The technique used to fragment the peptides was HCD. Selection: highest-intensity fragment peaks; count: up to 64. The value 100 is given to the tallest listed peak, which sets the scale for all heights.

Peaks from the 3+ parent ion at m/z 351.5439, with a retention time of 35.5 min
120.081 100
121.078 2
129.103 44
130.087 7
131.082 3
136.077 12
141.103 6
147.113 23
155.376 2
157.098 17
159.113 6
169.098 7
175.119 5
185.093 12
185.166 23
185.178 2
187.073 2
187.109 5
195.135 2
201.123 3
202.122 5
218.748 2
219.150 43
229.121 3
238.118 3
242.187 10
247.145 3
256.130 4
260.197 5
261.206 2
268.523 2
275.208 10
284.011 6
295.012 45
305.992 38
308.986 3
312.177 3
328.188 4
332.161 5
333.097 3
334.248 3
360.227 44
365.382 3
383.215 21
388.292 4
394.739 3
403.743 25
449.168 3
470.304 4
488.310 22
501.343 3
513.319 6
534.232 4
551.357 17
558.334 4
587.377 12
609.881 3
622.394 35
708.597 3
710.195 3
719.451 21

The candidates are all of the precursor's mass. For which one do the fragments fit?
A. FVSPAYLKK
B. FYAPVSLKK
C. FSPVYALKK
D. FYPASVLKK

A (FVSPAYLKK).

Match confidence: secure
Peak identities: 120.081 = imm. F | 129.103 = y1-H2O | 130.087 = y1-NH3 | 136.077 = imm. Y | 141.103 = internal-PA-CO | 147.113 = y1 | 157.098 = internal-SP-CO | 159.113 = internal-VS-CO | 169.098 = internal-PA | 185.093 = internal-SP | 187.109 = internal-VS | 219.150 = a2 | 238.118 = internal-SPA-H2O | 242.187 = internal-LK | 247.145 = b2 | 256.130 = internal-SPA | 275.208 = y2 | 332.161 = internal-PAY | 360.227 = y6++ | 388.292 = y3 | 394.739 = y7-H2O++ | 403.743 = y7++ | 551.357 = y4 | 622.394 = y5 | 719.451 = y6